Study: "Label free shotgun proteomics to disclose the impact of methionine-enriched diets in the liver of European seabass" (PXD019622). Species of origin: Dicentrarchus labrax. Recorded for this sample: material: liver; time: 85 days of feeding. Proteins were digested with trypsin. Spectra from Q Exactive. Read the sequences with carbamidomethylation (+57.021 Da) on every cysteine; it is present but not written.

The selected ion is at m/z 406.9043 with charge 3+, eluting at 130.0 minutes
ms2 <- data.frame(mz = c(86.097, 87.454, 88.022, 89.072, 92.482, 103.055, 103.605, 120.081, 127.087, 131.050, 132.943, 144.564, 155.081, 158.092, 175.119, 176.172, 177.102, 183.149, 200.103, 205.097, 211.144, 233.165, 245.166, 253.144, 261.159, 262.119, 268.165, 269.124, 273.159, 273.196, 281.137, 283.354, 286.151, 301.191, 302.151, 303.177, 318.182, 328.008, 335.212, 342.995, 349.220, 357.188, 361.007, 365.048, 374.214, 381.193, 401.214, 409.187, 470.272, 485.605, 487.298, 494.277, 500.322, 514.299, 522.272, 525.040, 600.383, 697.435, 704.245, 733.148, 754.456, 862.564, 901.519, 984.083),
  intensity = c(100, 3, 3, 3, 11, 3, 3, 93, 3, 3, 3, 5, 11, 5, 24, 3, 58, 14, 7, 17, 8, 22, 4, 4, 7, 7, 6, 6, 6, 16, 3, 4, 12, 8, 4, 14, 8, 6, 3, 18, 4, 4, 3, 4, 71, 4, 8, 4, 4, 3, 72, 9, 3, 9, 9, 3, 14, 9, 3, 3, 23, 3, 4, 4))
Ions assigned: 175.119 = y1, 303.177 = y2, 374.214 = y3, 487.298 = y4, 600.383 = y5, 697.435 = y6, 349.220 = y6^2+, 754.456 = y7, 901.519 = y8, 205.097 = b2, 318.182 = b3, 522.272 = b5, 158.092 = y1-NH3, 286.151 = y2-NH3, 357.188 = y3-NH3, 470.272 = y4-NH3, 177.102 = a2, 494.277 = a5, 127.087 = int(GP-CO), 155.081 = int(GP), 183.149 = int(PL-CO), 200.103 = int(AQ), 211.144 = int(PL), 233.165 = int(FL-CO), 261.159 = int(FL), 268.165 = int(GPL), 302.151 = int(FGP), 86.097 = imm(L/I), 120.081 = imm(F)
Matches:
- GFLFGPLLAQR (0.99)
Mods: none
Elemental formula: C59H91N15O13
Monoisotopic mass: 1217.6921 Da
Error: -0.8 ppm
Backbone bonds with an ion: 9 of 10
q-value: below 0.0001
Taxon: Dicentrarchus labrax